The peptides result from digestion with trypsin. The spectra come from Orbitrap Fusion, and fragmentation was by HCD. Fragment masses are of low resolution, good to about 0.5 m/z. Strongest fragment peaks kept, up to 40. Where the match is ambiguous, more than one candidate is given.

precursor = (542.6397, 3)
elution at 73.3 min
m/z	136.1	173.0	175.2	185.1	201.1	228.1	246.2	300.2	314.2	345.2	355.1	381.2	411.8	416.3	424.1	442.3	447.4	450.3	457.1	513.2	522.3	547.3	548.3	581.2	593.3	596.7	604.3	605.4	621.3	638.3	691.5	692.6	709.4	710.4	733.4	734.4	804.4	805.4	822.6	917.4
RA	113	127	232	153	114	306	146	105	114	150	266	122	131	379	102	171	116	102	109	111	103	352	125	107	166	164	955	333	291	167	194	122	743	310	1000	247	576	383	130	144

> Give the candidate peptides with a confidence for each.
{"VQLTPVALAEGMAVAR": "98%"}

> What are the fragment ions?
175.2	y1
246.2	y2
345.2	y3
416.3	y4
547.3	y5
604.3	y6
733.4	y7
804.4	y8
917.4	y9
593.3	y12^2+
228.1	b2
442.3	b4
638.3	b6
709.4	b7
822.6	b8
411.8	b8^2+
447.4	b9^2+
450.3	y9-H2O^2+
522.3	b5-NH3
621.3	b6-NH3
548.3	y5 isotope
605.4	y6 isotope
710.4	b7 isotope
734.4	y7 isotope
805.4	y8 isotope

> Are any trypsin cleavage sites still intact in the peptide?
No site was missed.

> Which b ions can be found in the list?
b2, b4, b6, b7, b8 and b9.

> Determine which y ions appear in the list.
y1, y2, y3, y4, y5, y6, y7, y8, y9 and y12.